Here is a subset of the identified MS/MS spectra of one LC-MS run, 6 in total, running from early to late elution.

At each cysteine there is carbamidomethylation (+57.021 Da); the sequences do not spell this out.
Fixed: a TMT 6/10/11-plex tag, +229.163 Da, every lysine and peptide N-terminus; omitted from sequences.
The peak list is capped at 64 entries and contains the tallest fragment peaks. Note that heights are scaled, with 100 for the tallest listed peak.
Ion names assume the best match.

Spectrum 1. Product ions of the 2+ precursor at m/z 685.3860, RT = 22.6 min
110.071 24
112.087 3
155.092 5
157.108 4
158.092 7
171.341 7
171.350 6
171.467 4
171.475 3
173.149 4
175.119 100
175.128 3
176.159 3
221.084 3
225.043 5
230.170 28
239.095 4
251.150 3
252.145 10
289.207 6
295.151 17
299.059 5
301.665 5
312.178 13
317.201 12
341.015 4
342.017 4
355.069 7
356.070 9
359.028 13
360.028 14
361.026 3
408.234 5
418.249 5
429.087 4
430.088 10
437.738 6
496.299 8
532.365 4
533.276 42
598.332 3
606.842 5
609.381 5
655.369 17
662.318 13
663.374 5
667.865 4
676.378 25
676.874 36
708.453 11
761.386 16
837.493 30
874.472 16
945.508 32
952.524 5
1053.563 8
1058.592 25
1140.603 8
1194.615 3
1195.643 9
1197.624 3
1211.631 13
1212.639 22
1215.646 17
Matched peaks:
y1: 175.119
y2: 312.178
y4: 496.299
y5: 609.381
y6: 708.453
y7: 837.493
y8: 952.524
y9: 1053.563
b1: 317.201
b2: 418.249
b3: 533.276
b4: 662.318
b5: 761.386
b6: 874.472
b7: 945.508
b8: 1058.592
b9: 1195.643
b9++: 598.332
y1-H2O: 157.108
y1-NH3: 158.092
y2-NH3: 295.151
y3-NH3: 408.234
a1: 289.207
parent-H2O++: 676.378
parent-NH3++: 676.874
int. IH: 251.150
imm(H): 110.071
imm(R-NH3): 112.087
intact tag: 230.170
Ranked matches:
* STDEVLAIHR	99%
Mass error: +0.8 ppm

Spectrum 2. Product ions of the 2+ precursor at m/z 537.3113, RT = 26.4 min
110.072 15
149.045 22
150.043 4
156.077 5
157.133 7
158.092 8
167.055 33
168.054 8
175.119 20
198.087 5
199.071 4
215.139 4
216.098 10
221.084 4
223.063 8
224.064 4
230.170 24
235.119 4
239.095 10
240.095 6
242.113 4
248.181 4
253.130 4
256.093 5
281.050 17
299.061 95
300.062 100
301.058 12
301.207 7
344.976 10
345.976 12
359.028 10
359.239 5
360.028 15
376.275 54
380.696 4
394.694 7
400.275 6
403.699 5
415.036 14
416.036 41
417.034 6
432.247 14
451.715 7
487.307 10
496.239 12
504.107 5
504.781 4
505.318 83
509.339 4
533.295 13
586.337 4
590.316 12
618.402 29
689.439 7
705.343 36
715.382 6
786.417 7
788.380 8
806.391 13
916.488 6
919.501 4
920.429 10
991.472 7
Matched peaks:
y1: 175.119
y3: 359.239
b3: 586.337
b4: 715.382
b5: 786.417
y1-NH3: 158.092
intact tag: 230.170
Ranked matches:
* NLEEALR	90%
Mass error: +0.1 ppm

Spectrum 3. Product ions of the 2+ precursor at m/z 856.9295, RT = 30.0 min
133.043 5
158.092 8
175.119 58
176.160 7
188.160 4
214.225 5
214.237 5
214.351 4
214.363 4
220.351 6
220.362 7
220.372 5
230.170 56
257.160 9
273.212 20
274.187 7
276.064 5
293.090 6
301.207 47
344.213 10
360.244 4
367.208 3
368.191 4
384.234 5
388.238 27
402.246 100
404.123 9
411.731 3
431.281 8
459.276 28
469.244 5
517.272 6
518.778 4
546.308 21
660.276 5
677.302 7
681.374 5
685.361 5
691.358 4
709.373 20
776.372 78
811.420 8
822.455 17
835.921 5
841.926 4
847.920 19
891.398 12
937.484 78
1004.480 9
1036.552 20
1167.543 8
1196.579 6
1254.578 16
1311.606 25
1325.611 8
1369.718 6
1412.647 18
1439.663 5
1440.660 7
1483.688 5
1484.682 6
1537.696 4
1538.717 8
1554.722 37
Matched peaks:
y1: 175.119
y2: 274.187
y3: 402.246
y4: 517.272
y5: 677.302
y6: 776.372
y7: 891.398
y8: 1004.480
y9: 1167.543
y10: 1254.578
y11: 1325.611
y12: 1412.647
b1: 301.207
b2: 388.238
b3: 459.276
b4: 546.308
b5: 709.373
b6: 822.455
b7: 937.484
b8: 1036.552
b9: 1196.579
b10: 1311.606
b11: 1439.663
y1-NH3: 158.092
y2-NH3: 257.160
y3-H2O: 384.234
y5-NH3: 660.276
b5-H2O: 691.358
a1: 273.212
a2: 360.244
a3: 431.281
a5: 681.374
parent-H2O++: 847.920
int. CD: 276.064
int. CDQ: 404.123
imm(C(cam)): 133.043
intact tag: 230.170
b11 iso1: 1440.660
Ranked matches:
* ASASYLDVCDQVR	99%
Mass error: +2.5 ppm

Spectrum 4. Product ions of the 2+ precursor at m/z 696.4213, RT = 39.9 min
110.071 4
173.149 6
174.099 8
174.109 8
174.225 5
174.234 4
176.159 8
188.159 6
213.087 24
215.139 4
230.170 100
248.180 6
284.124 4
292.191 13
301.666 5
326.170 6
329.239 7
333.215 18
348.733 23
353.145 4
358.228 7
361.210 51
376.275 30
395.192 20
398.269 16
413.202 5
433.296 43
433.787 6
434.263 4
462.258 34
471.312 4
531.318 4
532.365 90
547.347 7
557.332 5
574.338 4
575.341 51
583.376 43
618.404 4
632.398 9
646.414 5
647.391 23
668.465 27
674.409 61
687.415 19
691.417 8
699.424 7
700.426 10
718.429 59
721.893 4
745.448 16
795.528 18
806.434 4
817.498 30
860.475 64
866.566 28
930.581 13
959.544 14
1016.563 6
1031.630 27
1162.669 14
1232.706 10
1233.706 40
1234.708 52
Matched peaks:
y1: 376.275
y2: 433.296
y3: 532.365
y4: 647.391
y5: 718.429
y6: 817.498
y7: 930.581
y8: 1031.630
b1: 361.210
b2: 462.258
b3: 575.341
b4: 674.409
b5: 745.448
b6: 860.475
b7: 959.544
b8: 1016.563
b3-H2O: 557.332
a1: 333.215
a2: 434.263
a3: 547.347
a4: 646.414
parent-H2O++: 687.415
int. TL: 215.139
intact tag: 230.170
Ranked matches:
* MTLVADVGK	99%
Mass error: +1.5 ppm

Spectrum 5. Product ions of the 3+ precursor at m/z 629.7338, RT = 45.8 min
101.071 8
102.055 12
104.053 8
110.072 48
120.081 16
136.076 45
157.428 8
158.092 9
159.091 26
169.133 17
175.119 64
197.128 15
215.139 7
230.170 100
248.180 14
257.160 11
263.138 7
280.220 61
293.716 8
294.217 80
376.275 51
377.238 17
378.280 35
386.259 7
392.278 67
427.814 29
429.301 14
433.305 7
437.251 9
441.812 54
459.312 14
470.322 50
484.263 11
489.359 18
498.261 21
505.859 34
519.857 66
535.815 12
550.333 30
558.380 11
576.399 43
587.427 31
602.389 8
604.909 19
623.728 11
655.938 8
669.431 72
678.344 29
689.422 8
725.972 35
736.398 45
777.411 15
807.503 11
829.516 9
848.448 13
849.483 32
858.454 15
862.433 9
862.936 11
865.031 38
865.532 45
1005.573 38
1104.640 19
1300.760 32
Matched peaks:
y1: 175.119
y3: 437.251
y4: 550.333
y6: 736.398
y7: 849.483
y9: 1005.573
y10: 1104.640
y12: 1300.760
b1: 587.427
b1++: 294.217
b3++: 392.278
b4++: 441.812
b5++: 470.322
b6++: 519.857
b7++: 576.399
b8++: 604.909
b9++: 669.431
b10++: 725.972
b11++: 807.503
y1-NH3: 158.092
y2-NH3: 257.160
parent-H2O+++: 623.728
int. PV-CO: 169.133
int. PV: 197.128
int. YV: 263.138
imm(E): 102.055
imm(Y): 136.076
intact tag: 230.170
Ranked matches:
* KPVVGVLGEIYVR	99%
Mass error: +1.9 ppm

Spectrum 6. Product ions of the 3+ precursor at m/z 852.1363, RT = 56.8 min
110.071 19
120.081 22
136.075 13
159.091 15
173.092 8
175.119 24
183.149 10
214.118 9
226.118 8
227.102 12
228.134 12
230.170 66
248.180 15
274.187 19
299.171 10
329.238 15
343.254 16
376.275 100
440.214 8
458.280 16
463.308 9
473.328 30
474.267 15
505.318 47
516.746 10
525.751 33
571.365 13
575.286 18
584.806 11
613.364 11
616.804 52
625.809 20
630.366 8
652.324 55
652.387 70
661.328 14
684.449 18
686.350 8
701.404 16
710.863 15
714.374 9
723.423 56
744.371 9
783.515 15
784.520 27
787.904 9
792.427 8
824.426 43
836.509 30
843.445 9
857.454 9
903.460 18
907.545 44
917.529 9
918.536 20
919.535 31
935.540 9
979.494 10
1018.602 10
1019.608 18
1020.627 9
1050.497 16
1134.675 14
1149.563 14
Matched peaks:
y1: 376.275
y2: 505.318
y3: 652.387
y4: 723.423
y5: 836.509
y6: 907.545
y7: 1020.627
y8: 1134.675
y18+++: 714.374
b1: 343.254
b4: 630.366
b5: 701.404
b7: 903.460
b8: 1050.497
b9: 1149.563
a3: 473.328
int. NIA: 299.171
imm(F): 120.081
intact tag: 230.170
Ranked matches:
* LASEASDM[Oxidation]VTAVNIALAFEK	99%
Mass error: +4.1 ppm

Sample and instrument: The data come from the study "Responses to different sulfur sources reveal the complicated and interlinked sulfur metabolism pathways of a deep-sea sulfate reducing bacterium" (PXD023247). Organism of origin: Oceanidesulfovibrio marinus. Sample details: run type: fraction series; strain: CS1; material: cells. The proteins had been digested by trypsin. The instrument was Q Exactive Plus, and the fragmentation method was HCD.